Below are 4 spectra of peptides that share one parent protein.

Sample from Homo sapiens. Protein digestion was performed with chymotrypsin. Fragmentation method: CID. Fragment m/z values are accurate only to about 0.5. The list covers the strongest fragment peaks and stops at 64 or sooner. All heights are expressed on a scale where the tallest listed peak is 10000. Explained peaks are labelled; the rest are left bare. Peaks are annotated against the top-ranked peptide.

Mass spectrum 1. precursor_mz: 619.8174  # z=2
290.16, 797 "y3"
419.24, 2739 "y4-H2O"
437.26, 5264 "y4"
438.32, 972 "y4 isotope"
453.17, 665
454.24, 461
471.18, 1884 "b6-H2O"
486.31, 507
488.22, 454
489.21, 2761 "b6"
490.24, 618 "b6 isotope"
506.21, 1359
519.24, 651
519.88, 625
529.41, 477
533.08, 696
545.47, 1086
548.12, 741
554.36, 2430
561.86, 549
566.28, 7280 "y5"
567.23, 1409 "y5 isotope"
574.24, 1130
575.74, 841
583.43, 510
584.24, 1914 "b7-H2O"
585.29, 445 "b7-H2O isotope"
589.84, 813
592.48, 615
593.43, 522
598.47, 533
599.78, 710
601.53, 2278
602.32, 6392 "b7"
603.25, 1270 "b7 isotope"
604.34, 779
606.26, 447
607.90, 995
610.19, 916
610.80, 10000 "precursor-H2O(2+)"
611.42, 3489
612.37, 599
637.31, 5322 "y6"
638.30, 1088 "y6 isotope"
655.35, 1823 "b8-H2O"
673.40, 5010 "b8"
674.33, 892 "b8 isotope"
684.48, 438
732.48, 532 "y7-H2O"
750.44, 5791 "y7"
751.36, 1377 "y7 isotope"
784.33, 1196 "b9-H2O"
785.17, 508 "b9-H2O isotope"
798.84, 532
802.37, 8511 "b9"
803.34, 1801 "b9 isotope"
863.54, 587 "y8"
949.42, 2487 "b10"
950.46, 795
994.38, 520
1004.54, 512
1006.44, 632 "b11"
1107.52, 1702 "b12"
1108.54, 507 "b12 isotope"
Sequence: SGGSSILAEFGTL (0.99)

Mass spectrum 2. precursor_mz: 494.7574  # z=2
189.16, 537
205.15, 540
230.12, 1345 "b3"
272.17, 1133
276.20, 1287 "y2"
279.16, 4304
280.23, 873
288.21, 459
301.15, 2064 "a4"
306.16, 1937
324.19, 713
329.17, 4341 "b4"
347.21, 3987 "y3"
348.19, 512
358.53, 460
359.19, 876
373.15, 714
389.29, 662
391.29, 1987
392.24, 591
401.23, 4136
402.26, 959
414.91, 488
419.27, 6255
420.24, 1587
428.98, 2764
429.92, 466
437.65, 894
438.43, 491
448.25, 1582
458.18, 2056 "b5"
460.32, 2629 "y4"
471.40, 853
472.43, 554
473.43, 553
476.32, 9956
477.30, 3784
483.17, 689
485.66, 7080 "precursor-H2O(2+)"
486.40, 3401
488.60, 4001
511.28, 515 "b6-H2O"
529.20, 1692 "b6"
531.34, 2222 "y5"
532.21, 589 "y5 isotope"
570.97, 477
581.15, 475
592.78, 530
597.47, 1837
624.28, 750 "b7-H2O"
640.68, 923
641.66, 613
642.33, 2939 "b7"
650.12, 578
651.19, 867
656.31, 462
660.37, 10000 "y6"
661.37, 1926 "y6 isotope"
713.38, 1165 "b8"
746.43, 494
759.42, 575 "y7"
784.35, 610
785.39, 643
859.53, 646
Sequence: DGGVEAIATR (0.99)

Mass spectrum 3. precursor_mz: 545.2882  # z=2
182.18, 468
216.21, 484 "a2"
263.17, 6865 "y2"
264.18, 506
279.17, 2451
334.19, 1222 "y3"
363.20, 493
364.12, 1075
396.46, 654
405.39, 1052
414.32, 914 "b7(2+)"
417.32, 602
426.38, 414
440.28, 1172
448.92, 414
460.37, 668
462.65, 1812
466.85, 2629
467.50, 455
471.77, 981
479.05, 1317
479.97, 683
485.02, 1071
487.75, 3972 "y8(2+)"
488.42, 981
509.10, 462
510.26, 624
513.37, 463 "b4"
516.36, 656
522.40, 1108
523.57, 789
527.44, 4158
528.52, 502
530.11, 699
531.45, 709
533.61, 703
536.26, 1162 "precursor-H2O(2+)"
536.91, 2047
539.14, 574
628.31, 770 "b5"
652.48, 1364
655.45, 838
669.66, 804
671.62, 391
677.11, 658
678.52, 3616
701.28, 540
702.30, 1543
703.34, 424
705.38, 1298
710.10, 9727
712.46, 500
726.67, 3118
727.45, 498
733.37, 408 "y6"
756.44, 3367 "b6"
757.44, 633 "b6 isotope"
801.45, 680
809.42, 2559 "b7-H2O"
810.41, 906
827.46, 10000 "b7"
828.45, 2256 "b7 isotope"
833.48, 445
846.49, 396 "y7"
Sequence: DQLRDKAPF (0.99)

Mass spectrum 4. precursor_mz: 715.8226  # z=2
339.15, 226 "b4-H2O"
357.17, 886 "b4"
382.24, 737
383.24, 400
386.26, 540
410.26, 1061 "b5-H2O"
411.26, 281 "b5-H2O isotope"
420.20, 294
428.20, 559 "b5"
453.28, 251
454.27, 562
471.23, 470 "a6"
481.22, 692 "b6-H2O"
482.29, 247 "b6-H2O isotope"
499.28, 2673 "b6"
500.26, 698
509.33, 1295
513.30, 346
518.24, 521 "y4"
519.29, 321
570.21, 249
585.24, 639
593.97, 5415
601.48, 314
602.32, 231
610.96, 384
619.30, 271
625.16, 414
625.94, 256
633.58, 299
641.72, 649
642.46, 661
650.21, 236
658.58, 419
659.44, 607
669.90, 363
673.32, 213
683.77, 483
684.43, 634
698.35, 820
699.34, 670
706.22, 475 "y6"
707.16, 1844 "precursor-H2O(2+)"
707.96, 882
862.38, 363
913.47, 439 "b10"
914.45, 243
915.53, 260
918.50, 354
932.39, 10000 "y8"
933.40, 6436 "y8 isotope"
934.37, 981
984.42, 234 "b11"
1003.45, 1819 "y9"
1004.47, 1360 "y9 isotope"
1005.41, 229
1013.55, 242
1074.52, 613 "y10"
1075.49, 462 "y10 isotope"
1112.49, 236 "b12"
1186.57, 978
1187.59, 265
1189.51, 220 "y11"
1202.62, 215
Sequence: LGADAAPEGMAQHY (0.99)

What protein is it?
Mannosyl-oligosaccharide 1,2-alpha-mannosidase IA (MAN1A1, P33908).

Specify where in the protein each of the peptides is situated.
DQLRDKAPF (160-168), SGGSSILAEFGTL (341-353), LGADAAPEGMAQHY (484-497), DGGVEAIATR (527-536).

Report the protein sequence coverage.
7% (46 of 653 residues).